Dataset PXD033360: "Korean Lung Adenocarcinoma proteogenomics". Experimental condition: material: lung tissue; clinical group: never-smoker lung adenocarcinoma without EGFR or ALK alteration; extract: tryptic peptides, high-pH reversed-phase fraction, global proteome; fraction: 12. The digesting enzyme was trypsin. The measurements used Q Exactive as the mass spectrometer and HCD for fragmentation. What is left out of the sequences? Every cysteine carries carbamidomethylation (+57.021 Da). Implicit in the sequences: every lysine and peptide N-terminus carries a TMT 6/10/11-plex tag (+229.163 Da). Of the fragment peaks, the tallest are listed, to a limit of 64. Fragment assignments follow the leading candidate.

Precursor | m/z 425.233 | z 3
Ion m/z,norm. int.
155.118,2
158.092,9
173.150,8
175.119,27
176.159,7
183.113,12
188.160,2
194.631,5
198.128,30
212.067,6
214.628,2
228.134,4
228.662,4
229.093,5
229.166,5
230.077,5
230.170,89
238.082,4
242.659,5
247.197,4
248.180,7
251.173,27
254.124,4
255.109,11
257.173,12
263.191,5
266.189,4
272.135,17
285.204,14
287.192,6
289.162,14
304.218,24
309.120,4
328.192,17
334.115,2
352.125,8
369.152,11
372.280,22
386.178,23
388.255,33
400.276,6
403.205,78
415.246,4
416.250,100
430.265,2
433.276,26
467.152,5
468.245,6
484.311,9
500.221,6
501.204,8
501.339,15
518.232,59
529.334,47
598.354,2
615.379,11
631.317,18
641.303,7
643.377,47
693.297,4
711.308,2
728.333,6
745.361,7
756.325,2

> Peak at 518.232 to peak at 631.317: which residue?
Observed 113.085, residue mass 113.084, matched to leucine or isoleucine (L/I).

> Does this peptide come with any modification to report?
Modifications to report: none.

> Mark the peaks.
175.119: y1 +R
289.162: y2 +N
403.205: y3 +N
518.232: y4 +D
631.317: y5 +L
745.361: y6 +N
416.250: b1 +W
529.334: b2 +I
643.377: b3 +N
158.092: y1-NH3
272.135: y2-NH3
386.178: y3-NH3
500.221: y4-H2O
501.204: y4-NH3
728.333: y6-NH3
388.255: a1
501.339: a2
615.379: a3
228.134: internal IN
229.093: internal NN
230.077: internal DN
230.170: whole tag

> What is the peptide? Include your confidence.
WINLDNNR (confidence 0.99)

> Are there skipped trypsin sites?
Zero missed sites.

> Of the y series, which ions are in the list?
y1, y2, y3, y4, y5 and y6.